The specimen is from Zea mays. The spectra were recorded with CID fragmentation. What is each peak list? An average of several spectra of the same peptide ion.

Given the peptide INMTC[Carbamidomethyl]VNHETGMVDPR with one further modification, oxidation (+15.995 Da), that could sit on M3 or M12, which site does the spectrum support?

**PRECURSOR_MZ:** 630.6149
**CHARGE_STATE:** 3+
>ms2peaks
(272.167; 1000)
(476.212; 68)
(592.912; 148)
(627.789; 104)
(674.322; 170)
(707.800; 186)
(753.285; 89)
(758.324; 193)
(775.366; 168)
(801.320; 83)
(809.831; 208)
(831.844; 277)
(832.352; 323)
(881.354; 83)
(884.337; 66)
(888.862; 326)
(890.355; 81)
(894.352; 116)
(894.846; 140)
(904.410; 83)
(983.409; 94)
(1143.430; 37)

On the basis of y6 at 674.322, y12++ at 707.800 and y13++ at 758.324, the site that fits is M3, not M12. The modification is on M3: INM[Oxidation]TC[Carbamidomethyl]VNHETGMVDPR.

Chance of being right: 0.99
What each peak is: 272.167: y2 | 888.862: y15++ | 832.352: y14++ isotope | 831.844: y14++ | 809.831: b14++ | 758.324: y13++ | 707.800: y12++ | 674.322: y6 | 775.366: y7 | 592.912: y15+++ | 627.789: y11++ | 904.410: y8 | 801.320: b14-NH3++ | 476.212: b4